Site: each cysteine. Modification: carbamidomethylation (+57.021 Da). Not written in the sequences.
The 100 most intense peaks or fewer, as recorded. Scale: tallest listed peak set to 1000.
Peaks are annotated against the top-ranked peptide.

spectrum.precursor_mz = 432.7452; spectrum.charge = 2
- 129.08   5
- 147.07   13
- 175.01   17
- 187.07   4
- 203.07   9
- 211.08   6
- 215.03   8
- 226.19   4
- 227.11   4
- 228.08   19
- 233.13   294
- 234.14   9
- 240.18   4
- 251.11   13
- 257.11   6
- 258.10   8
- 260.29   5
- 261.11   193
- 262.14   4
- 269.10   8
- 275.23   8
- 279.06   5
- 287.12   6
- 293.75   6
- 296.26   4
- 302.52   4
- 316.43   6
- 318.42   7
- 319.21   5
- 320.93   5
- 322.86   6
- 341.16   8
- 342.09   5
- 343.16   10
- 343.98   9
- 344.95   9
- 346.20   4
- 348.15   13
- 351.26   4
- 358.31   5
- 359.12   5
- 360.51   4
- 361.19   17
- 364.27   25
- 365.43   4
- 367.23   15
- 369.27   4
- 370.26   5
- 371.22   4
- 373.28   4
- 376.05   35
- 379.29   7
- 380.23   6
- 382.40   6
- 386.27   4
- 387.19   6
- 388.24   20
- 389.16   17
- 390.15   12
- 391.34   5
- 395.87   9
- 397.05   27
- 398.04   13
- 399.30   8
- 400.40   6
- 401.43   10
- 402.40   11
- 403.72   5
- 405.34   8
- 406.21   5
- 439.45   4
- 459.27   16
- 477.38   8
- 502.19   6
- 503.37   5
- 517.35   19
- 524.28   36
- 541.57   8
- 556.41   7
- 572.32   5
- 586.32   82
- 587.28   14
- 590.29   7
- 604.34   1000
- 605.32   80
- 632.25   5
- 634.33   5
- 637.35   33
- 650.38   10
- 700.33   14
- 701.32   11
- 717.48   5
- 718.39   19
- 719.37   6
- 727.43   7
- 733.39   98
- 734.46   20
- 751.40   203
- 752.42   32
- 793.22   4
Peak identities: 388.24 y_3 +IQK; 604.34 y_5 +SE; 751.40 y_6 +F; 261.11 b_2 +IF; 586.32 y_5-H2O; 733.39 y_6-H2O; 233.13 a_2; 587.28 y_5-H2O 13C; 605.32 y_5 13C; 734.46 y_6-H2O 13C; 752.42 y_6 13C
Peptide matches:
  IFSEIQK - 95%
Monoisotopic mass: 863.4753 Da
Mass error: +0.7 ppm
Explained intensity: 72%
Bond coverage: 3 of 6
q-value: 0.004
Protein match: Ribosomal binding factor A (rbfA, Q5ZZV7)
Neutral mass: 863.476 Da
Order taken from the database: S3-E4, I5-K7

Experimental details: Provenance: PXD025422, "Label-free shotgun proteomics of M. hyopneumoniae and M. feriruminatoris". Species listed for the study: Mesomycoplasma hyopneumoniae 232 and Mycoplasma feriruminatoris. Sample details: strain: 232; material: cells; medium: Hayflick medium without glucose with 0.5% sodium pyruvate; time: 48 h growth. The protein sample was treated with trypsin for digestion. Fragment spectra were generated by CID and measured on LTQ Orbitrap Velos. Fragment masses are of low resolution, good to about 0.5 m/z.